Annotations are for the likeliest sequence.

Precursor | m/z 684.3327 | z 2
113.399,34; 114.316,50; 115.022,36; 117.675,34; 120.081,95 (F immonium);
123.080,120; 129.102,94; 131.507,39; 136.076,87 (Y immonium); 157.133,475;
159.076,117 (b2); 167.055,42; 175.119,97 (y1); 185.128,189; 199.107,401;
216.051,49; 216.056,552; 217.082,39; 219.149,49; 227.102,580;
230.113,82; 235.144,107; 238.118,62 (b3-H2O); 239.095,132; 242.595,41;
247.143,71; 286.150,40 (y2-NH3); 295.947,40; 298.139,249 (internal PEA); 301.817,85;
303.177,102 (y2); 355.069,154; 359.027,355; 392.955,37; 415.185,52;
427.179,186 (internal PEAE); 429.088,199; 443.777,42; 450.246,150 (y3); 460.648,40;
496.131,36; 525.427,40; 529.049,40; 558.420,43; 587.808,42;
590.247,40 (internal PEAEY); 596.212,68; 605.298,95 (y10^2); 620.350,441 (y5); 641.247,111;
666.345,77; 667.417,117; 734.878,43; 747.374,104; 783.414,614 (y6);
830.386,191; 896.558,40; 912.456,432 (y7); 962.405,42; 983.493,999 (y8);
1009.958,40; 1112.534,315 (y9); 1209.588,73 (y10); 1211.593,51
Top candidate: ASPEAEYGLFQR
Probability: 99%
Could also be: nothing close
Modifications: none | Formula: C61H90N16O20 | Theoretical neutral mass: 1366.6517 Da | Mass error: -0.6 ppm | Share of listed intensity explained: 44% | Organism: Synechocystis sp. | Neutral mass: 1366.651 Da

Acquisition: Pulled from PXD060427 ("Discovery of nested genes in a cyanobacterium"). The specimen is from Synechocystis sp. PCC 6803. Sample conditions: strain: PCC 6803 wild type; material: cells; genotype: wild type carrying rhamnose-inducible FLAG-tagged protein plasmid; medium: CD medium, high-density cultivation; time: 24 h after rhamnose induction; extract: anti-FLAG co-immunoprecipitation eluate. Proteins were cut into peptides with trypsin. Instrument for these spectra: Q Exactive HF. Note that fragments of known charge are reported as if singly charged.